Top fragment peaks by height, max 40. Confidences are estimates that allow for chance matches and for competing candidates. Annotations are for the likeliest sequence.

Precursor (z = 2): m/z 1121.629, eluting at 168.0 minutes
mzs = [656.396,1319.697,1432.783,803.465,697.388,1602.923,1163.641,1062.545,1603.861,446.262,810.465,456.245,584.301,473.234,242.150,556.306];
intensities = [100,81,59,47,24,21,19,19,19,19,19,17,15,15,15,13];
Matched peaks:
y4	446.262
y6	656.396
y7	803.465
y12	1319.697
y13	1432.783
b5	456.245
b8	697.388
b9	810.465
internal GIA	242.150
Candidate peptides: {"LIN(deam)GGIAGLIGVTC(cam)VFPIDLAK": 0.80, "another sequence or form": 0.20}
Neutral mass: 2241.243 Da

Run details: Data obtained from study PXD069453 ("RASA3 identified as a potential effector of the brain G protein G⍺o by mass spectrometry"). The origin of the sample is Mus musculus. The study asks whether activated Gαo directly binds effector proteins in the brain. Gαo complexes were immunopurified from mouse brain lysates pretreated with GDP or GTPγS, with control IgG immunoprecipitations as negative controls, in triplicate, and analysed by LC-MS/MS to find proteins enriched with active Gαo. The sample: material: whole brain lysate immunoprecipitate; treatment: anti-Gαo IP, GDP; dose: 100 µM nucleotide; extract: gel plug in-gel tryptic digest. Protease used: trypsin. Instrument used: Q Exactive Plus.